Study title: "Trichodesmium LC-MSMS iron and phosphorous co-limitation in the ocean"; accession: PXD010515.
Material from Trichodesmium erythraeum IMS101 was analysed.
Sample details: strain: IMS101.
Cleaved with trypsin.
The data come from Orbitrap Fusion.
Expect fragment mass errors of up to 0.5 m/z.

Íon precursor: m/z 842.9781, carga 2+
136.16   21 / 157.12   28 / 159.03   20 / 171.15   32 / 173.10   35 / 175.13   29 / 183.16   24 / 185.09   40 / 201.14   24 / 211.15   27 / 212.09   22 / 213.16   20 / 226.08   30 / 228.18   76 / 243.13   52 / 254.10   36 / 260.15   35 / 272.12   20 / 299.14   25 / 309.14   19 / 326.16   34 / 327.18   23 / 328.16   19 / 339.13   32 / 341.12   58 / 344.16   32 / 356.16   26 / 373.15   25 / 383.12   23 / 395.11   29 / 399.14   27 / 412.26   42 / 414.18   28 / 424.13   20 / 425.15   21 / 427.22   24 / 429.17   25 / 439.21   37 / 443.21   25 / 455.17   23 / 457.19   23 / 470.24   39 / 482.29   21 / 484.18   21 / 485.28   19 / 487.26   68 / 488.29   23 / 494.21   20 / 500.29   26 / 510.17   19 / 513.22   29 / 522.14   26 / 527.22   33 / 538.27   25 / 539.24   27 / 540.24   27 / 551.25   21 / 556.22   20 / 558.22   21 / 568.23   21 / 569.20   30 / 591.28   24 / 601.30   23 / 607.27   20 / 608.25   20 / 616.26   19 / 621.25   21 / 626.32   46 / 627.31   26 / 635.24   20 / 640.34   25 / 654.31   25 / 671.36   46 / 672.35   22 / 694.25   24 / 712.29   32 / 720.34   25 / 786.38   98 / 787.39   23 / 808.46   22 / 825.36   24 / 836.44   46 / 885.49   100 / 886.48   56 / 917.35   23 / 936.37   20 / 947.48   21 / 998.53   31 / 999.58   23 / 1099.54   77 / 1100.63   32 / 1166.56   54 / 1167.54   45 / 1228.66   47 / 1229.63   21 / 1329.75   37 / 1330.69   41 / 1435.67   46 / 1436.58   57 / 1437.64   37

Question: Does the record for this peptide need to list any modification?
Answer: None to report.

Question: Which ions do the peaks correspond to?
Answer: 885.49 [y8], 786.38 [y7], 1099.54 [y10], 228.18 [b2], 487.26 [y4], 886.48 [y8+i], 1228.66 [y11], 671.36 [y6], 1329.75 [y12], 439.21 [b4-H2O], 260.15 [y2], 339.13 [b3-NH3], 1100.63 [y10+i], 998.53 [y9], 569.20 [b5-NH3], 211.15 [b2-NH3], 356.16 [b3], 373.15 [y3], 429.17 [a4], 443.21 [y8²⁺], 999.58 [y9+i], 787.39 [y7+i], 488.29 [y4+i], 457.19 [b4], 672.35 [y6+i], 1229.63 [y11+i], 558.22 [a5], 568.23 [b5-H2O]

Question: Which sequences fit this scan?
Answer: INQTETLVDAINLLK
Confidence: 99%

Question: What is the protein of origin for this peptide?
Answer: Extracellular solute-binding protein, family 3 (Tery_4470, Q10WB7), residues 267 to 281.

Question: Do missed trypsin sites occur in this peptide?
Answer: No.